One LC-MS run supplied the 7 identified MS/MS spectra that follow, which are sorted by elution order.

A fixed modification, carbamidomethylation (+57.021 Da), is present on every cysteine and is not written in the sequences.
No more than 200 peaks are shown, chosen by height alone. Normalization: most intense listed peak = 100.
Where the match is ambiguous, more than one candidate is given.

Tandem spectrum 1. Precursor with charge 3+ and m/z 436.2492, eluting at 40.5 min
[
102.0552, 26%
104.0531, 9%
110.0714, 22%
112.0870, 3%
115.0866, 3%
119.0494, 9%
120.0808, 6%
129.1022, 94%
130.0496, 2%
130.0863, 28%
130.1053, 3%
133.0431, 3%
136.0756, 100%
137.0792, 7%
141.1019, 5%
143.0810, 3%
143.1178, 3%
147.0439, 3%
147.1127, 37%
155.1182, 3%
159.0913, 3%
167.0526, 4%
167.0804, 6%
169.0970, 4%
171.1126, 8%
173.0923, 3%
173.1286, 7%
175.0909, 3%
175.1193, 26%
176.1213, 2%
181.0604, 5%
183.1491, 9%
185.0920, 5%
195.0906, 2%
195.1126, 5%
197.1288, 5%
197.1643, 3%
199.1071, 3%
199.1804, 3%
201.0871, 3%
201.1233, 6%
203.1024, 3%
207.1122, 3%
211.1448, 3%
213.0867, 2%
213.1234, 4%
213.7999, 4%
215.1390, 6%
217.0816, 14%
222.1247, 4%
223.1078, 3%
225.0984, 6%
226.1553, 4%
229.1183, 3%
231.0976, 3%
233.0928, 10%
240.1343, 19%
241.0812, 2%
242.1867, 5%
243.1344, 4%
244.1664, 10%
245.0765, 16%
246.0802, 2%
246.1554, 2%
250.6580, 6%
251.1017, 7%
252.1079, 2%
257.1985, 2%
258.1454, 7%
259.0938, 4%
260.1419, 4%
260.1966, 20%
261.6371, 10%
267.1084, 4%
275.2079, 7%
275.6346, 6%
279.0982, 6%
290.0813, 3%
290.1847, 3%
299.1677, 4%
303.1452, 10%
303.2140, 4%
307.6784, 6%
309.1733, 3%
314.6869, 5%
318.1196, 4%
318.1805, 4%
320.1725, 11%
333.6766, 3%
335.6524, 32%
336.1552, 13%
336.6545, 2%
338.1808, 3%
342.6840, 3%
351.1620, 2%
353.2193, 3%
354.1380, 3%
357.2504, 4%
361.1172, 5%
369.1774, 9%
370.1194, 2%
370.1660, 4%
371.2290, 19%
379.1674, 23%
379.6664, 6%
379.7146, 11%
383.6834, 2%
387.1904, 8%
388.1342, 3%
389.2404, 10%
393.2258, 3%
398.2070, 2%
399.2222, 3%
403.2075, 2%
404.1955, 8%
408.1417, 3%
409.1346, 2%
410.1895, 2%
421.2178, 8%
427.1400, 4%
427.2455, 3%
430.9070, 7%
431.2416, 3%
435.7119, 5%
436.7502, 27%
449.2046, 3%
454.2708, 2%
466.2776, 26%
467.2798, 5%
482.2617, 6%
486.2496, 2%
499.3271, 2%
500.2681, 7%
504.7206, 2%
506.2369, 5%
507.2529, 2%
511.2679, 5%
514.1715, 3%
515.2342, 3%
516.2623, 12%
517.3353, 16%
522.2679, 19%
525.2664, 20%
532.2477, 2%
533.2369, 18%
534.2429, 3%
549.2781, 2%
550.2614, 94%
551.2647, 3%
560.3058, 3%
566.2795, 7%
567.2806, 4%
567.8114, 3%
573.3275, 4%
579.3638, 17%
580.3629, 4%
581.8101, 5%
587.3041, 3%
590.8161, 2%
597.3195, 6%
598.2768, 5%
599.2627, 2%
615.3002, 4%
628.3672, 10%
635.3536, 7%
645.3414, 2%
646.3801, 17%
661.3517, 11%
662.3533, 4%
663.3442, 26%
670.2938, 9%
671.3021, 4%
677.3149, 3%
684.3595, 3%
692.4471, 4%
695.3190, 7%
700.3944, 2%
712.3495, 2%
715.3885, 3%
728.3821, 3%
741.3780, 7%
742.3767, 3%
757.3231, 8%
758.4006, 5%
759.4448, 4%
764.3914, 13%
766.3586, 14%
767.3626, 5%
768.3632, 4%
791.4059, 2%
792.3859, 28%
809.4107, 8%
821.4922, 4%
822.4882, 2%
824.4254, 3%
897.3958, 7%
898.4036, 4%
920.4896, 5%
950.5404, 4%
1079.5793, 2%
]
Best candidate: KVEEEIIYKR
ID confidence: 98%
Error: -2.7 ppm | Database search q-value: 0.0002 | Neutral mass: 1305.726 Da | Order not fixed by the main ion series: K1-V2
Assignments: 175.1193 = y1 +R | 303.2140 = y2 +K | 466.2776 = y3 +Y | 579.3638 = y4 +I | 290.1847 = y4 2+ | 692.4471 = y5 +I | 821.4922 = y6 +E | 950.5404 = y7 +E | 1079.5793 = y8 +E | 615.3002 = b5 | 728.3821 = b6 +I | 211.1448 = b2-NH3 | 598.2768 = b5-NH3 | 587.3041 = a5 | 700.3944 = a6 | 102.0552 = Imm-E | 112.0870 = Imm-R-NH3 | 136.0756 = Imm-Y | 137.0792 = Imm-Y iso1 | 176.1213 = y1 iso1 | 467.2798 = y3 iso1 | 580.3629 = y4 iso1 | 822.4882 = y6 iso1
Likely interfering peptide: YDEMAECMKK, charge 3, m/z 435.52; its peaks: 147.1127 = y1 | 275.2079 = y2 | 279.0982 = b2 | 408.1417 = b3 | 566.2795 = y4 | 695.3190 = y5 | 766.3586 = y6 | 897.3958 = y7

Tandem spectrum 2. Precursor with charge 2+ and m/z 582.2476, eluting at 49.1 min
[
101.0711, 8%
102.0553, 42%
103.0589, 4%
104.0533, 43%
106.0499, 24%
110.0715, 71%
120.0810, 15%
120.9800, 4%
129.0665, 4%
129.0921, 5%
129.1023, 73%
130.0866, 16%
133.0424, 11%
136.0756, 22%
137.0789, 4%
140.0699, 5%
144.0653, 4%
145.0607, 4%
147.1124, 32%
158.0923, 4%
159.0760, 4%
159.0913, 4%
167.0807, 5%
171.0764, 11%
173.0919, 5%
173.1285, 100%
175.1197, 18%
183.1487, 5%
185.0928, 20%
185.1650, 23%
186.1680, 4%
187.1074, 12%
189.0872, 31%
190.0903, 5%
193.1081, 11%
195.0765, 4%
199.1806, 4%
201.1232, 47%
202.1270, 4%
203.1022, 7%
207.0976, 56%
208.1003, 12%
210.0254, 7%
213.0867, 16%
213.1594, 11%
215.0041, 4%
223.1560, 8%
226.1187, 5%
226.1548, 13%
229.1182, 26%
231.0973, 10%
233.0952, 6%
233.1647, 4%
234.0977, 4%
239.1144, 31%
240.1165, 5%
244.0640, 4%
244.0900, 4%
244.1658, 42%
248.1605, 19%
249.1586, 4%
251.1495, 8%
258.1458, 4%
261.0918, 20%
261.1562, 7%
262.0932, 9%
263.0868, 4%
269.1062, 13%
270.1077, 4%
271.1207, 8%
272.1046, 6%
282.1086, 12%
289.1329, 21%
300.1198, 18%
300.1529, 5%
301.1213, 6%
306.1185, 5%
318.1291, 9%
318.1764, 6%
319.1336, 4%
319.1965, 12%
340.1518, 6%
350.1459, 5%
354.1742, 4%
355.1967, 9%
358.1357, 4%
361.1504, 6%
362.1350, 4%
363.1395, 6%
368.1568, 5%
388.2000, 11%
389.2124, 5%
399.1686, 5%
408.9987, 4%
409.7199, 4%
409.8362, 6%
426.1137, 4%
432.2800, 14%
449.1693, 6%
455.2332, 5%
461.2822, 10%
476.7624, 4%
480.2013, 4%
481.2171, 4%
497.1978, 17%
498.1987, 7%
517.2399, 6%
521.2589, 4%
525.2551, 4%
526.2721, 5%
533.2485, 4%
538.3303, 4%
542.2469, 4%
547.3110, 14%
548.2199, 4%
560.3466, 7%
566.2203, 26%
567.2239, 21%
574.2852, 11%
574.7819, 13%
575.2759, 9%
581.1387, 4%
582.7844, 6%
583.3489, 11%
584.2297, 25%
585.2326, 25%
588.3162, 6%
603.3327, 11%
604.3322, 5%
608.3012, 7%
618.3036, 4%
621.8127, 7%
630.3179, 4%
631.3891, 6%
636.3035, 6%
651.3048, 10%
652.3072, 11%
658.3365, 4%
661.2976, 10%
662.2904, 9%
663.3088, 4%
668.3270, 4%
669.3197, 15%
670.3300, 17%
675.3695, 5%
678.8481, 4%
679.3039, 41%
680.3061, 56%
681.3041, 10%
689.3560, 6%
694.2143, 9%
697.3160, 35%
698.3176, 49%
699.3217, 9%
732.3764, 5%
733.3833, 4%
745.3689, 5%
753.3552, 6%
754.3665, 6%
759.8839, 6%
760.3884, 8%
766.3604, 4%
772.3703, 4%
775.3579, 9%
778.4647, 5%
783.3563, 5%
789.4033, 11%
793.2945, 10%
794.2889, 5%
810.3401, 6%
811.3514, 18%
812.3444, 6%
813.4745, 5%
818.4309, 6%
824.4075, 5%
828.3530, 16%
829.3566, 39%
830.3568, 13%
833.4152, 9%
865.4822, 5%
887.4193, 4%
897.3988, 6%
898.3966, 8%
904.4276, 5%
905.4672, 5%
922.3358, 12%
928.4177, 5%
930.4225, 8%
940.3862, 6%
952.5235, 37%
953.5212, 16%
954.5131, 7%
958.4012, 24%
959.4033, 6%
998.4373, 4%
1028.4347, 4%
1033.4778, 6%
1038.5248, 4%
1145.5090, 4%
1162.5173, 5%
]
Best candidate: HTEESIMETS
ID confidence: 99%
Error: -0.5 ppm | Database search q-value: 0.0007 | Neutral mass: 1162.481 Da | Order not fixed by the main ion series: H1-T2
Assignments: 106.0499 = y1 +S | 207.0976 = y2 +T | 239.1144 = b2 +HT | 368.1568 = b3 +E | 497.1978 = b4 +E | 584.2297 = b5 +S | 697.3160 = b6 +I | 828.3530 = b7 +M | 189.0872 = y2-H2O | 318.1291 = y3-H2O | 449.1693 = y4-H2O | 350.1459 = b3-H2O | 566.2203 = b5-H2O | 679.3039 = b6-H2O | 340.1518 = b6-H2O 2+ | 810.3401 = b7-H2O | 669.3197 = a6 | 362.1350 = internal MET | 102.0553 = Imm-E | 104.0533 = Imm-M | 110.0715 = Imm-H | 103.0589 = Imm-E iso1 | 190.0903 = y2-H2O iso1 | 208.1003 = y2 iso1 | 240.1165 = b2 iso1 | 319.1336 = y3-H2O iso1 | 498.1987 = b4 iso1

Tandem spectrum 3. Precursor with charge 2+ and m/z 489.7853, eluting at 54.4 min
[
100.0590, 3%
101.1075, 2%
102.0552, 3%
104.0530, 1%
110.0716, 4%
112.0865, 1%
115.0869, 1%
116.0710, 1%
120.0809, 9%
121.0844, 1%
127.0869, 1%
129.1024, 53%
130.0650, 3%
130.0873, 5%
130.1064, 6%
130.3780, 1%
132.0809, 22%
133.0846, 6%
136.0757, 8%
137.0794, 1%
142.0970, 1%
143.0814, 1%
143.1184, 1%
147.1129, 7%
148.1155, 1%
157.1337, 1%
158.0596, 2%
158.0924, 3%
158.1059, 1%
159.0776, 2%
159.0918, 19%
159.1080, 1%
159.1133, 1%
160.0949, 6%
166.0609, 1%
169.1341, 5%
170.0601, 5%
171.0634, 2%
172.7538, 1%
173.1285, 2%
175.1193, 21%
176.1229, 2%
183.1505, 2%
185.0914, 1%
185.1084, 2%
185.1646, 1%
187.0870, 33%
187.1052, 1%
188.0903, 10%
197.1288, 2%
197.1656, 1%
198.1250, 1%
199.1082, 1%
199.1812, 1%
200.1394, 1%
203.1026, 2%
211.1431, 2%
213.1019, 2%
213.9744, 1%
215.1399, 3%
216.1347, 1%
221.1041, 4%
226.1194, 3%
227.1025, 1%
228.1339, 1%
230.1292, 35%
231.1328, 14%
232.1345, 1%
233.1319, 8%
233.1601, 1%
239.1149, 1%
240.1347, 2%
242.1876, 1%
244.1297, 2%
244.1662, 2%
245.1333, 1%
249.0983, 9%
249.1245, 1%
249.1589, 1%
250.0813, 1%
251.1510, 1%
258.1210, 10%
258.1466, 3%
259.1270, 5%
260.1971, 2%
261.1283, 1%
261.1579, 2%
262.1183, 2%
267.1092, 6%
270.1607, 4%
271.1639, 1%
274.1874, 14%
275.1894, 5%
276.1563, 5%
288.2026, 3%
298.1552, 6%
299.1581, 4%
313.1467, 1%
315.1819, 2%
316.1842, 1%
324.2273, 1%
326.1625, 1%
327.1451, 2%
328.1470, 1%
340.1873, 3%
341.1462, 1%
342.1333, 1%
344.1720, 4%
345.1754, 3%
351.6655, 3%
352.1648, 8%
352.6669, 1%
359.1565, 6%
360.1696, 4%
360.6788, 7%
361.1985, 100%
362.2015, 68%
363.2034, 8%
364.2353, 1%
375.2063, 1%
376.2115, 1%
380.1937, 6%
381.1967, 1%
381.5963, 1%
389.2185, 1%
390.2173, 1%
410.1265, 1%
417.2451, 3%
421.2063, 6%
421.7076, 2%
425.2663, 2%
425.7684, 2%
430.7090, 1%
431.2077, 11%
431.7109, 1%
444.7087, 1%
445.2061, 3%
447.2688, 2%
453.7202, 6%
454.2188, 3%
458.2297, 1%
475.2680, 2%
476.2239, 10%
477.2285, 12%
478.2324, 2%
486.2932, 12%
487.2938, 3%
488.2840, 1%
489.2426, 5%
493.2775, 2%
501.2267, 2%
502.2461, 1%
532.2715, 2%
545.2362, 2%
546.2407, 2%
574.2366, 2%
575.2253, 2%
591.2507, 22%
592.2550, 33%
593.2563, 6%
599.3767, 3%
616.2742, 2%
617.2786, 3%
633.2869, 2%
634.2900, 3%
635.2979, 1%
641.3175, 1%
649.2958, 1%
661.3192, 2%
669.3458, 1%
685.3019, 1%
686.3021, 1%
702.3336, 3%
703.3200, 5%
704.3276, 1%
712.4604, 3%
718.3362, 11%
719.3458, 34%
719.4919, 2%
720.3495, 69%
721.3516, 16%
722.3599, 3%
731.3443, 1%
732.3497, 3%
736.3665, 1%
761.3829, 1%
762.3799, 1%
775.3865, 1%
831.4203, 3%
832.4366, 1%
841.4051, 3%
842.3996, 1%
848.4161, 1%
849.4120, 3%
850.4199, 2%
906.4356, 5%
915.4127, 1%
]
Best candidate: EHLIPIEK
ID confidence: 90%
Error: +1.5 ppm | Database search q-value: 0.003 | Neutral mass: 977.556 Da | Order not fixed by the main ion series: P5-I6
Assignments: 147.1129 = y1 +K | 276.1563 = y2 +E | 486.2932 = y4 +PI | 599.3767 = y5 +I | 712.4604 = y6 +L | 425.2663 = y7 2+ +H | 267.1092 = b2 +EH | 380.1937 = b3 +L | 493.2775 = b4 +I | 129.1024 = y1-H2O | 130.0873 = y1-NH3 | 258.1466 = y2-H2O | 249.0983 = b2-H2O | 475.2680 = b4-H2O | 102.0552 = a1 | 239.1149 = a2 | 101.1075 = Imm-K | 110.0716 = Imm-H | 130.1064 = y1-H2O iso1 | 148.1155 = y1 iso1 | 381.1967 = b3 iso1 | 425.7684 = y7 2+ iso1 | 487.2938 = y4 iso1
Likely interfering peptide: AWKDDWR, charge 2, m/z 488.73; its peaks: 175.1193 = y1 | 361.1985 = y2 | 476.2239 = y3 | 591.2507 = y4 | 616.2742 = b5 | 719.3458 = y5

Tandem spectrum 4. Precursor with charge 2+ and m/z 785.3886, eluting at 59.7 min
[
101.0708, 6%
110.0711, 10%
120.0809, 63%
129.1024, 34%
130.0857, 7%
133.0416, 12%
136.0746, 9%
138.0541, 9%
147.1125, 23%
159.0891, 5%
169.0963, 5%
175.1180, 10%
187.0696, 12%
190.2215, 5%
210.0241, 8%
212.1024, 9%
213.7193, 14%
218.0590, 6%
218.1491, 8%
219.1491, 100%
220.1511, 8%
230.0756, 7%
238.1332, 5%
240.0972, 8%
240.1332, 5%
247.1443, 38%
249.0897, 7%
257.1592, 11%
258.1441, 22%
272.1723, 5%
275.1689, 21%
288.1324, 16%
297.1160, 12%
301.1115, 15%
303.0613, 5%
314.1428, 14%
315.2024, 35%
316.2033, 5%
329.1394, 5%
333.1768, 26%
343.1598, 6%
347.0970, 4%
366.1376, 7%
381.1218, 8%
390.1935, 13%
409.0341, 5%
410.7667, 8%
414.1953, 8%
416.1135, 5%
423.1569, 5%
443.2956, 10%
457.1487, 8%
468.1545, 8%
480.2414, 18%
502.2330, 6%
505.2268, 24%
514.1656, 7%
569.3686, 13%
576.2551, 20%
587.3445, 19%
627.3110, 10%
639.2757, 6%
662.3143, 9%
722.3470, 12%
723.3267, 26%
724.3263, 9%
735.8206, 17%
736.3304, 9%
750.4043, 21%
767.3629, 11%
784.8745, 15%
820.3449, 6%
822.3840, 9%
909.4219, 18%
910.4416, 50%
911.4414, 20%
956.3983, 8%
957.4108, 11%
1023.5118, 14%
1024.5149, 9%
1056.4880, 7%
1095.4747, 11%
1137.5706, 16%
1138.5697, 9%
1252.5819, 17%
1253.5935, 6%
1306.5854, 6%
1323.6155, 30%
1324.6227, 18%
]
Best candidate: FVADNLCYGSKPAK
ID confidence: 99%
Error: -2.0 ppm | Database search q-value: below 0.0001 | Neutral mass: 1568.763 Da | Order not fixed by the main ion series: F1-V2, G9-S10
Assignments: 147.1125 = y1 +K | 218.1491 = y2 +A | 315.2024 = y3 +P | 443.2956 = y4 +K | 587.3445 = y6 +GS | 750.4043 = y7 +Y | 910.4416 = y8 +C | 1023.5118 = y9 +L | 1137.5706 = y10 +N | 1252.5819 = y11 +D | 1323.6155 = y12 +A | 662.3143 = y12 2+ | 247.1443 = b2 +FV | 129.1024 = y1-H2O | 130.0857 = y1-NH3 | 1306.5854 = y12-NH3 | 219.1491 = a2 | 169.0963 = internal PA | 187.0696 = internal AD | 230.0756 = internal DN | 301.1115 = internal ADN | 343.1598 = internal DNL | 381.1218 = internal CYG | 414.1953 = internal ADNL | 468.1545 = internal CYGS | 120.0809 = Imm-F | 133.0416 = Imm-C(cam) | 136.0746 = Imm-Y | 220.1511 = a2 iso1 | 316.2033 = y3 iso1 | 911.4414 = y8 iso1 | 1024.5149 = y9 iso1 | 1138.5697 = y10 iso1 | 1253.5935 = y11 iso1 | 1324.6227 = y12 iso1

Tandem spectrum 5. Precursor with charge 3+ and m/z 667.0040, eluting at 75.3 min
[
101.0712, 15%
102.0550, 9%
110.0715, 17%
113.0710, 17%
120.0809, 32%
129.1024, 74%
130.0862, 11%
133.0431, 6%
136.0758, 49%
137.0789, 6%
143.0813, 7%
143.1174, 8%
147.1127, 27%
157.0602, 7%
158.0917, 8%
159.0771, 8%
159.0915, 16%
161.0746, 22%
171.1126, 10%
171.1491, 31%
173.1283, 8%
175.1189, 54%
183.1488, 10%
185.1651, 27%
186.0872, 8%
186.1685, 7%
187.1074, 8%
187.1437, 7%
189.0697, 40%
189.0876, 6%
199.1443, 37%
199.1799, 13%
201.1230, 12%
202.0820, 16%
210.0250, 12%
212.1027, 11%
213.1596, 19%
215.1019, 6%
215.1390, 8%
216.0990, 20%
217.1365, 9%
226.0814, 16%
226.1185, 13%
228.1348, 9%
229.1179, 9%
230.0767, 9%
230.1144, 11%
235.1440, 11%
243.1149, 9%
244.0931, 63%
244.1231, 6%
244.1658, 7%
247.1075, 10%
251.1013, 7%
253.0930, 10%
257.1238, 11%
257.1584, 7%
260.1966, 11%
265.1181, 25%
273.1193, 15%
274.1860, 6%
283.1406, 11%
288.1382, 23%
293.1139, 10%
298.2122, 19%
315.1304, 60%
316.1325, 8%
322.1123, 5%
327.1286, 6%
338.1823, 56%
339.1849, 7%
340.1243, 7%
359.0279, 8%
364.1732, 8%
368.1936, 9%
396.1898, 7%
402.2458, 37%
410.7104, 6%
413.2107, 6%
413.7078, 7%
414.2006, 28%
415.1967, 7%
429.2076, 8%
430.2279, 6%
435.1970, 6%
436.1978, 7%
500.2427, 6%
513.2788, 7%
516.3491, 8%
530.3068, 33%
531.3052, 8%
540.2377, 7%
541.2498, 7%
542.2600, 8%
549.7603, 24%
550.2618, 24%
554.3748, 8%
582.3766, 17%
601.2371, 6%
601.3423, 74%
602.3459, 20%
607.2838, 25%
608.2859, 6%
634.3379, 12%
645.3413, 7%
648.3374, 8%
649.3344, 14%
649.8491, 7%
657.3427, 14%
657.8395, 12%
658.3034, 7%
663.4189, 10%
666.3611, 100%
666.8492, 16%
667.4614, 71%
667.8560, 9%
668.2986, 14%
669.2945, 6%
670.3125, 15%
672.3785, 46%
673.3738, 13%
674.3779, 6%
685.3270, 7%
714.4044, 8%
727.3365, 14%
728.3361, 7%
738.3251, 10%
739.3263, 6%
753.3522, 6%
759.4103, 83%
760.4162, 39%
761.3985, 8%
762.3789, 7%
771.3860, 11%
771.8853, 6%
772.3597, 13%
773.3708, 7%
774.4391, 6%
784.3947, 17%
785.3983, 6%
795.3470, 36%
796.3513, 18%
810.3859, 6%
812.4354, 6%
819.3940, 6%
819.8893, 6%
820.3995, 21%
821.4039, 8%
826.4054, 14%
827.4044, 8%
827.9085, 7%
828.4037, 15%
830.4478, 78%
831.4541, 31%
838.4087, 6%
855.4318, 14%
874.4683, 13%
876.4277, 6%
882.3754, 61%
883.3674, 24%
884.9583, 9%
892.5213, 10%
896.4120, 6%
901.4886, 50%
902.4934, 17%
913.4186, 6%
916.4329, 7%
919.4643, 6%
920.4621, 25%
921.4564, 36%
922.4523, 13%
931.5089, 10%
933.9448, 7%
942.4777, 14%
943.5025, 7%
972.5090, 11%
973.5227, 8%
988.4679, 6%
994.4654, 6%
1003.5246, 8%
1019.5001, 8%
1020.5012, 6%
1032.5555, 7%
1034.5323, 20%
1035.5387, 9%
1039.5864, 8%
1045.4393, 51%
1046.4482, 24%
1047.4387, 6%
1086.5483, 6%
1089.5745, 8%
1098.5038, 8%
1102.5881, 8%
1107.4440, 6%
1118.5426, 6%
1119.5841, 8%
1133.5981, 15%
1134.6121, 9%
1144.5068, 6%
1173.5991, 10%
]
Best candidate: NEAVQQGVANAASSAAQGAVR
ID confidence: 95%
Error: +1.1 ppm | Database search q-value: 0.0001 | Neutral mass: 1997.990 Da | Order not fixed by the main ion series: N1-E2, A9-S13, G18-A19
Assignments: 175.1189 = y1 +R | 274.1860 = y2 +V | 402.2458 = y4 +GA | 530.3068 = y5 +Q | 601.3423 = y6 +A | 672.3785 = y7 +A | 759.4103 = y8 +S | 1173.5991 = y13 | 244.0931 = b2 +NE | 315.1304 = b3 +A | 414.2006 = b4 +V | 542.2600 = b5 +Q | 670.3125 = b6 +Q | 727.3365 = b7 +G | 826.4054 = b8 +V | 158.0917 = y1-NH3 | 257.1584 = y2-NH3 | 513.2788 = y5-NH3 | 784.3947 = y17-H2O 2+ | 226.0814 = b2-H2O | 396.1898 = b4-H2O | 994.4654 = b10-NH3 | 216.0990 = a2 | 212.1027 = internal AAS-H2O | 228.1348 = internal GVA | 230.1144 = internal AAS | 257.1238 = internal ANA | 101.0712 = Imm-Q | 102.0550 = Imm-E | 316.1325 = b3 iso1 | 531.3052 = y5 iso1 | 602.3459 = y6 iso1 | 728.3361 = b7 iso1 | 760.4162 = y8 iso1 | 827.4044 = b8 iso1

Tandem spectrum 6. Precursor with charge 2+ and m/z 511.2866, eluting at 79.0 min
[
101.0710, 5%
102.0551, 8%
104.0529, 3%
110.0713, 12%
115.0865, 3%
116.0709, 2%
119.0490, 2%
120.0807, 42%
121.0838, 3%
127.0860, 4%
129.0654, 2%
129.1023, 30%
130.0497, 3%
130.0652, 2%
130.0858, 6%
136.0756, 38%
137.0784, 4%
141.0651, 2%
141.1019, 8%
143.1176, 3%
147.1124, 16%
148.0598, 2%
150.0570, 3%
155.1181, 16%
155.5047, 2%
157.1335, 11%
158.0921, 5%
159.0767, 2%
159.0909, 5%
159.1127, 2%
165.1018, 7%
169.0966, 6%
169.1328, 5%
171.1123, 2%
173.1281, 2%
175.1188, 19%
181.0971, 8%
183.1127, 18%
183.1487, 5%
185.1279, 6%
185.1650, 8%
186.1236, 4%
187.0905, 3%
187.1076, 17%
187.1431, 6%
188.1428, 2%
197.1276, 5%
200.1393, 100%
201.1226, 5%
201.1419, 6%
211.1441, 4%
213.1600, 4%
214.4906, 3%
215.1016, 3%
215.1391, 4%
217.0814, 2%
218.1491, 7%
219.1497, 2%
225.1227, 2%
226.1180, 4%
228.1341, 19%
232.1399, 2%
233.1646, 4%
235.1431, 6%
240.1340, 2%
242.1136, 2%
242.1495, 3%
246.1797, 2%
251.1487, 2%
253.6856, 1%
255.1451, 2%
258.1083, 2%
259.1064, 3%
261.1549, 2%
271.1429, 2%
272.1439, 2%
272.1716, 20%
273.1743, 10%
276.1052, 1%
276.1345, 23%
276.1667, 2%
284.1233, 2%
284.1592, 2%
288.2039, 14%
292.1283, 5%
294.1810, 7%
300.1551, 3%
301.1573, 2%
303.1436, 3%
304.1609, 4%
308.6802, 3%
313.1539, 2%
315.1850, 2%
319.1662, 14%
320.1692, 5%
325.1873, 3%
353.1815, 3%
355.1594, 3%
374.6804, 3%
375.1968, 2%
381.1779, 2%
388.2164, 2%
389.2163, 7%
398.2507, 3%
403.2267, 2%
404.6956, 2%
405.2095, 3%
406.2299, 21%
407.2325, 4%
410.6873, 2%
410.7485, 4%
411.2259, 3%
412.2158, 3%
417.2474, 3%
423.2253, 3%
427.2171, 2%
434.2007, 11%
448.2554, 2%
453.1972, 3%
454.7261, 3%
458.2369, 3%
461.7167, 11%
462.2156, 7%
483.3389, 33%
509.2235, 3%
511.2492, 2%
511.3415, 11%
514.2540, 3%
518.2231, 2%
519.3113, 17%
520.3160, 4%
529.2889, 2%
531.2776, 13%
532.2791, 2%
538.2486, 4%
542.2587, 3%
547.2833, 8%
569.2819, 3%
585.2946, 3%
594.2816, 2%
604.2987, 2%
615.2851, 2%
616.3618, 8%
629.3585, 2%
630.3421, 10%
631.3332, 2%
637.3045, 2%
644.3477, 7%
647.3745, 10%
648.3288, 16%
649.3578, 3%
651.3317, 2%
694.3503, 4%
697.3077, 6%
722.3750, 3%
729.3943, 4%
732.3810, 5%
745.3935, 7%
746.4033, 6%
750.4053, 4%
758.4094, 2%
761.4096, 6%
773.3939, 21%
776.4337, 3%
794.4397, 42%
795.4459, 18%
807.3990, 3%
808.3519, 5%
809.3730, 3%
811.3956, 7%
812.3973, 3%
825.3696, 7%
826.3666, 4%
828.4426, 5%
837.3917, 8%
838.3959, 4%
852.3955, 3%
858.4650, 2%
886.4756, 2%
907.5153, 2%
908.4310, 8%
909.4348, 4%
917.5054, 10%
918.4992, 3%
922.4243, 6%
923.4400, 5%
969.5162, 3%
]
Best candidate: NIFQISTAK
ID confidence: 99%
Error: -1.7 ppm | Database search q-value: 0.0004 | Neutral mass: 1020.559 Da | Order not fixed by the main ion series: S6-T7
Assignments: 147.1124 = y1 +K | 218.1491 = y2 +A | 406.2299 = y4 +ST | 519.3113 = y5 +I | 647.3745 = y6 +Q | 794.4397 = y7 +F | 907.5153 = y8 +I | 228.1341 = b2 +NI | 375.1968 = b3 +F | 129.1023 = y1-H2O | 130.0858 = y1-NH3 | 201.1226 = y2-NH3 | 388.2164 = y4-H2O | 629.3585 = y6-H2O | 630.3421 = y6-NH3 | 315.1850 = y6-H2O 2+ | 776.4337 = y7-H2O | 200.1393 = a2 | 389.2163 = internal IFQ | 101.0710 = Imm-Q | 120.0807 = Imm-F | 121.0838 = Imm-F iso1 | 201.1419 = a2 iso1 | 219.1497 = y2 iso1 | 407.2325 = y4 iso1 | 520.3160 = y5 iso1 | 795.4459 = y7 iso1

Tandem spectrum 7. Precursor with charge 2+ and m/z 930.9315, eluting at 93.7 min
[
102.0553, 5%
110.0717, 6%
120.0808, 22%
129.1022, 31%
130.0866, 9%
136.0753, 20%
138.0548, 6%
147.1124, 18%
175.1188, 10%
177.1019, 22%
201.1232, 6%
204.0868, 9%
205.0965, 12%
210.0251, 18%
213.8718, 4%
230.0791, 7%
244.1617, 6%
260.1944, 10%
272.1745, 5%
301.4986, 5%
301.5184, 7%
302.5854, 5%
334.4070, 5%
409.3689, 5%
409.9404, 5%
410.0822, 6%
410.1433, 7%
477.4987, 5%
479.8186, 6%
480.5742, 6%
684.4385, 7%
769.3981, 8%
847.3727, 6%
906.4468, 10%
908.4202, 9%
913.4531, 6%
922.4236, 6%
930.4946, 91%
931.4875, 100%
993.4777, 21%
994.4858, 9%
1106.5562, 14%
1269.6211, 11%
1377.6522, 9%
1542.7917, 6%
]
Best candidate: GFGGDSAYLSHMNTYIK
ID confidence: 99%
Error: -1.5 ppm | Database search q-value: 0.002 | Neutral mass: 1859.848 Da | Order not fixed by the main ion series: G1-F2, G3-A7, M12-Y15
Assignments: 147.1124 = y1 +K | 260.1944 = y2 +I | 769.3981 = y6 | 906.4468 = y7 +H | 993.4777 = y8 +S | 1106.5562 = y9 +L | 1269.6211 = y10 +Y | 205.0965 = b2 +GF | 129.1022 = y1-H2O | 130.0866 = y1-NH3 | 177.1019 = a2 | 922.4236 = prec-NH3 2+ | 201.1232 = internal LS | 110.0717 = Imm-H | 120.0808 = Imm-F | 136.0753 = Imm-Y | 994.4858 = y8 iso1

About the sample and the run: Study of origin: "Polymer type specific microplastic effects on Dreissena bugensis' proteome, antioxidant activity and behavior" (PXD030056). Organism: Dreissena rostriformis bugensis. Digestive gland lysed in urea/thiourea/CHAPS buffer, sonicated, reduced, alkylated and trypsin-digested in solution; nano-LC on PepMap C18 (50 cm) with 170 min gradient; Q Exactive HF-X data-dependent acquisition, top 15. Experimental condition: material: digestive gland. The digest was prepared with trypsin. The instrument in this experiment was Q Exactive HF-X.